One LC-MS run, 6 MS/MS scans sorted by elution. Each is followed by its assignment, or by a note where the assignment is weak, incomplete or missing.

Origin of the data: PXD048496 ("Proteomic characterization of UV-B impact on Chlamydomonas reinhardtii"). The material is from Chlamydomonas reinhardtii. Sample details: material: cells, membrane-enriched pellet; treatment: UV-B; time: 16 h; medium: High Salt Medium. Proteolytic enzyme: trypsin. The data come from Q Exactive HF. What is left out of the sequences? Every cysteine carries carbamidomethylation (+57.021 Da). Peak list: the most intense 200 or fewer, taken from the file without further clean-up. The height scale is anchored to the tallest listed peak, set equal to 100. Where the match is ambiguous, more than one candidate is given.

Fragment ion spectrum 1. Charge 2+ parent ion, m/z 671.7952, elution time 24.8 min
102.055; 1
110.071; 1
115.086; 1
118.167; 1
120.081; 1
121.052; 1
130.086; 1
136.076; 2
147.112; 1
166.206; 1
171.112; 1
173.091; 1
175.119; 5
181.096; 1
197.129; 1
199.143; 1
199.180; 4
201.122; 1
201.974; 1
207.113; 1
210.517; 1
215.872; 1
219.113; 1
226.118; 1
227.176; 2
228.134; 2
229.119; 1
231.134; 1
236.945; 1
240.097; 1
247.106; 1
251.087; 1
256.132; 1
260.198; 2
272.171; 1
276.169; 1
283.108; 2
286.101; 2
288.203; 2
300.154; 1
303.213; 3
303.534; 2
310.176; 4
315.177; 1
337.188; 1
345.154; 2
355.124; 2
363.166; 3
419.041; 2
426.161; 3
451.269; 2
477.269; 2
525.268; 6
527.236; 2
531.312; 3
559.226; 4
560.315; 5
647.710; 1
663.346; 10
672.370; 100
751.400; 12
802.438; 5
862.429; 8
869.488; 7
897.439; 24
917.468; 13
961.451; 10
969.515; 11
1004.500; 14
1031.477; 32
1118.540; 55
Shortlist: no peptide assigned

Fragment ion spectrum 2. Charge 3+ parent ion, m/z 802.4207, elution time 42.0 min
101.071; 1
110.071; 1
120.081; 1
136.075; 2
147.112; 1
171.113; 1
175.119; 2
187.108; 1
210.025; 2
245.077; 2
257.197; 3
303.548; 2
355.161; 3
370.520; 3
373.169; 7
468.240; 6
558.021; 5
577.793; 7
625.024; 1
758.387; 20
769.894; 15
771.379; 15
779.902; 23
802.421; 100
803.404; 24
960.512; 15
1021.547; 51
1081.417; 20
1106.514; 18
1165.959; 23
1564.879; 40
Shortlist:
1) VSEGLARPGEVRSAMPSQLHQR | 90%
Mass error: +0.4 ppm
Peaks accounted for:
m/z 101.071: imm(Q)
m/z 110.071: imm(H)
m/z 175.119: y1
m/z 187.108: b2
m/z 355.161: b4-H2O
m/z 373.169: b4
m/z 468.240: b5-H2O
m/z 577.793: y10^2
m/z 769.894: y13^2
m/z 802.421: precursor^3
m/z 960.512: y17^2

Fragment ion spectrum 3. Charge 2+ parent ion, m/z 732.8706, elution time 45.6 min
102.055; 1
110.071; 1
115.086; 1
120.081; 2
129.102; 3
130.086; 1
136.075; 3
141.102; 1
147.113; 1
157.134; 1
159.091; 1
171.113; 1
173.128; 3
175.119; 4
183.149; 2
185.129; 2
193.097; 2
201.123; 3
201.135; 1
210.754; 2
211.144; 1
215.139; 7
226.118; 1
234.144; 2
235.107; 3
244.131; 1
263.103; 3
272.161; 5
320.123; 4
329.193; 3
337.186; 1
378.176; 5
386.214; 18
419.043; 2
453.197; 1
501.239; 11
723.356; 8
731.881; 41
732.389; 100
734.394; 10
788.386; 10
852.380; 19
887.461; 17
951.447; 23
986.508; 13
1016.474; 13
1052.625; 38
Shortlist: unknown

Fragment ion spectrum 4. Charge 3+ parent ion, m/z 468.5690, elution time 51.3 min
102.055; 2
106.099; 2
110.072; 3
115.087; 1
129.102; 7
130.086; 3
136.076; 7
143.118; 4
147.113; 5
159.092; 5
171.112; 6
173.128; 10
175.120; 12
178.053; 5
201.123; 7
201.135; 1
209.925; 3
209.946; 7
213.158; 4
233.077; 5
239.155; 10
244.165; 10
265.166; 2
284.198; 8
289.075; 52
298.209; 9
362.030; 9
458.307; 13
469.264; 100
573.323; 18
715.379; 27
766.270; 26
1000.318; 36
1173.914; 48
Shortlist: unidentified

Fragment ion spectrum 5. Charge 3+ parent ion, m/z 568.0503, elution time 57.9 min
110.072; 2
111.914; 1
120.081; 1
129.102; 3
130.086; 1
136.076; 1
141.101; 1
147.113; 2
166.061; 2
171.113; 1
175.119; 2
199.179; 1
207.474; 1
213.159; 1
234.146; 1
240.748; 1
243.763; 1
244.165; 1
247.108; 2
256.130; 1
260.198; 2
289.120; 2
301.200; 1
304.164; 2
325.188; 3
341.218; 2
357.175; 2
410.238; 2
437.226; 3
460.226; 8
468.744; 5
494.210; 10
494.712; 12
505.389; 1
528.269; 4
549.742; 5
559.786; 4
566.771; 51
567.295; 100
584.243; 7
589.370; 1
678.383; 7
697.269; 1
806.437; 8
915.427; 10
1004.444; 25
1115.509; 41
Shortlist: unassigned

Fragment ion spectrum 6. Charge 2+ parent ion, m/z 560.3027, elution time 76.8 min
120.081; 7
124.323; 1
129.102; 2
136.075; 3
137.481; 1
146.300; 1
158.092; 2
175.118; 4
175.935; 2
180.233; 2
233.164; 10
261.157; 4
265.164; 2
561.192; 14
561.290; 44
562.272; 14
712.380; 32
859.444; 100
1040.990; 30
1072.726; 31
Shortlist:
1) IFFGGYFIR | 70%
2) anything else | 30%
Peaks accounted for:
m/z 120.081: imm(F)
m/z 136.075: imm(Y)
m/z 158.092: y1-NH3
m/z 175.118: y1
m/z 233.164: a2
m/z 261.157: b2
m/z 712.380: y6
m/z 859.444: y7